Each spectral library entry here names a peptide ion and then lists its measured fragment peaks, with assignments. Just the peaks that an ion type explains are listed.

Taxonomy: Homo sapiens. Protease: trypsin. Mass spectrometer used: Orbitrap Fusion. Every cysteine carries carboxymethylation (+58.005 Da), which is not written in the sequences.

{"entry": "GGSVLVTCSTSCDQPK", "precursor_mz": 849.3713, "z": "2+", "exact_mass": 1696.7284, "mz": [129.10,147.11,184.07,185.16,213.16,244.16,273.16,283.14,301.15,355.20,372.22,386.24,396.23,414.23,495.30,735.30,836.35,923.39,1084.40,1185.45,1284.51,1397.61], "intensity": [6,7,9,8,11,23,18,37,36,28,14,28,35,28,13,11,12,29,35,100,50,18], "ion": ["y1-H2O","y1","b3-H2O","internal-VL-CO","internal-VL","y2","a4","b4-H2O","b4","y3-NH3","y3","a5","b5-H2O","b5","b6-H2O","y6","y7","y8","y9","y10","y11","y12"]}
Reliability: very strong, 99%